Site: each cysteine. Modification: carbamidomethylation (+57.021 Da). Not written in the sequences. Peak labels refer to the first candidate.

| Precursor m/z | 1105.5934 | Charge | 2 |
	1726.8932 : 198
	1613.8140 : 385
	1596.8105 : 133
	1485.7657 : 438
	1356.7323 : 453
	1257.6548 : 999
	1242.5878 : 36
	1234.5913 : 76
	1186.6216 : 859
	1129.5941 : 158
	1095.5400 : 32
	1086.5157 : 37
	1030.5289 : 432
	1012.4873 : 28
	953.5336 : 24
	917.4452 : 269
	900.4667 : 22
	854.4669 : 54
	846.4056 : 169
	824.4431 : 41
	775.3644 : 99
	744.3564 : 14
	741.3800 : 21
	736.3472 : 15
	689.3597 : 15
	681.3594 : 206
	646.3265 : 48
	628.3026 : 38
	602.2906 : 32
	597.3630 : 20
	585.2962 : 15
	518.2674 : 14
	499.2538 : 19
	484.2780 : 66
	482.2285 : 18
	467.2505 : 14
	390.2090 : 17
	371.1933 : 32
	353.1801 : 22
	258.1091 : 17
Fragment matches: 1257.6548 -> y12, 1186.6216 -> y11, 1356.7323 -> y13, 1485.7657 -> y14, 1030.5289 -> y9, 1613.8140 -> y15, 917.4452 -> y8, 1726.8932 -> y16, 846.4056 -> y7, 1129.5941 -> y10, 1596.8105 -> y15-NH3, 775.3644 -> y6, 484.2780 -> b4, 854.4669 -> b7, 646.3265 -> y5, 371.1933 -> int IEQ, 953.5336 -> b8, 353.1801 -> int IEQ-H2O, 597.3630 -> b5, 499.2538 -> int EQLQ, 258.1091 -> int EQ, 390.2090 -> y3, 585.2962 -> y11-NH3++, 467.2505 -> b4-NH3, 518.2674 -> y4
ID: LIEQLQEVAGVLAAEQQQSR
Conf.: 99%
Mods: none | Molecular formula: C94H160N28O33 | Calculated mass: 2209.1703 Da | Precursor mass error: +0.9 ppm

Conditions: Organisms in this study: Homo sapiens and Toxoplasma gondii RH. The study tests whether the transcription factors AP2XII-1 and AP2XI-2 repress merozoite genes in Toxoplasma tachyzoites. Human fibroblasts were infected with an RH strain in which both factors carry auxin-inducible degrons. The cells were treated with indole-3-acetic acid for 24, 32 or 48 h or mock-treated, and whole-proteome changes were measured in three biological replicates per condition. The sample: strain: RH AP2XII-1 mAID / AP2XI-2 mAID; material: infected human foreskin fibroblast cells; genotype: AP2XII-1 and AP2XI-2 conditional double knockdown (auxin-inducible degron); treatment: indole-3-acetic acid (AP2 depletion); time: 48 h; medium: DMEM with 10% fetal bovine serum. enzyme=trypsin. Spectra from Q Exactive HF.